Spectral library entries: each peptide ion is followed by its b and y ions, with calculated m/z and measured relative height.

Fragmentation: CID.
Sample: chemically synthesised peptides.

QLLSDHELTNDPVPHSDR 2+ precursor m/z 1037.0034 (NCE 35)
290.146	1	y2
355.234	1	b3
377.178	2	y3
442.266	1	b4
514.237	1	y4
519.267	1	b9^2+
557.293	2	b5
569.268	1	y10^2+
576.288	1	b10^2+
611.290	37	y5
682.328	1	b12^2+
690.331	1	y12^2+
694.352	1	b6
710.358	3	y6
758.861	20	y13^2+
780.389	1	b14^2+
807.411	100	y7
816.374	2	y14^2+
823.394	2	b7
848.918	1	b15^2+
859.890	4	y15^2+
892.434	1	b16^2+
916.432	5	y16^2+
922.438	6	y8
936.479	3	b8
949.948	1	b17^2+
972.974	1	y17^2+
1036.481	1	y9
1037.526	1	b9
1137.528	9	y10
1151.569	2	b10
1250.612	43	y11
1266.596	20	b11
1363.649	1	b12
1379.655	4	y12
1462.717	8	b13
1516.714	9	y13
1559.770	1	b14
1631.741	1	y14
1696.829	1	b15
1718.773	1	y15
1783.861	1	b16
1831.857	1	y16
1898.888	2	b17

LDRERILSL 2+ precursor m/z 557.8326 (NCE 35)
219.134	5	y2
229.118	1	b2
301.205	1	y5^2+
332.218	1	y3
335.685	7	b5^2+
385.219	2	b3
392.227	3	b6^2+
443.777	95	y7^2+
445.302	1	y4
448.769	7	b7^2+
492.285	8	b8^2+
501.291	100	y8^2+
514.262	6	b4
601.403	9	y5
670.363	1	b5
730.446	5	y6
783.447	1	b6
886.547	1	y7
896.531	1	b7
983.563	1	b8
1001.574	1	y8

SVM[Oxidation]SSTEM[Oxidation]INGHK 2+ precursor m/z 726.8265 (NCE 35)
284.172	1	y2
334.143	7	b3
341.193	6	y3
358.181	1	y6^2+
421.175	4	b4
455.236	18	y4
473.227	2	y8^2+
508.207	2	b5
516.743	2	y9^2+
560.259	4	y10^2+
568.320	10	y5
609.255	1	b6
633.776	100	y11^2+
653.774	4	b12^2+
683.310	3	y12^2+
715.356	14	y6
738.297	1	b7
844.398	17	y7
885.333	3	b8
945.446	30	y8
998.417	5	b9
1032.478	22	y9
1112.460	5	b10
1119.510	35	y10
1169.481	2	b11
1266.545	7	y11
1306.540	9	b12

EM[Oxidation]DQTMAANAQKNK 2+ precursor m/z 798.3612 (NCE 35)
261.156	25	y2
277.085	5	b2
387.217	1	y7^2+
389.251	18	y3
392.112	1	b3
517.309	12	y4
520.171	4	b4
538.779	8	y10^2+
588.346	28	y5
602.809	100	y11^2+
621.218	11	b5
660.322	68	y12^2+
702.389	87	y6
725.308	33	b13^2+
733.840	77	y13^2+
752.259	26	b6
773.426	86	y7
823.296	5	b7
844.464	71	y8
894.333	6	b8
975.504	53	y9
1008.376	6	b9
1076.552	41	y10
1079.413	14	b10
1204.610	26	y11
1207.472	13	b11
1319.637	14	y12
1335.567	5	b12
1449.610	11	b13

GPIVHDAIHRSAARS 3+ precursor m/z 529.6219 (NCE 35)
155.081	2	b2
167.098	1	y3^2+
252.650	1	b5^2+
262.151	1	y2
268.166	11	b3
310.164	1	b6^2+
324.183	2	y6^2+
333.188	1	y3
367.234	5	b4
392.712	4	y7^2+
402.224	1	b8^2+
404.225	1	y4
449.254	4	y8^2+
470.754	1	b9^2+
484.773	30	y9^2+
491.257	3	y5
504.293	7	b5
542.286	23	y10^2+
548.804	2	b10^2+
592.320	1	b11^2+
610.816	100	y11^2+
619.320	5	b6
647.358	1	y6
660.350	71	y12^2+
663.357	1	b13^2+
690.357	1	b7
716.892	42	y13^2+
741.408	1	b14^2+
765.418	1	y14^2+
784.417	1	y7
803.441	2	b8
940.500	1	b9
968.538	1	y9
1083.565	1	y10
1096.601	1	b10

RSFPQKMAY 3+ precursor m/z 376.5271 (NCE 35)
182.081	28	y1
196.108	2	b3^2+
244.140	8	b2
244.634	8	b4^2+
253.118	8	y2
256.630	1	y4^2+
308.664	12	b5^2+
320.660	1	y5^2+
369.186	28	y6^2+
384.159	1	y3
391.209	38	b3
438.231	10	b7^2+
442.720	4	y7^2+
473.750	100	b8^2+
486.236	1	y8^2+
488.262	1	b4
512.254	20	y4
616.320	5	b5
640.312	5	y5
737.365	1	y6
744.415	1	b6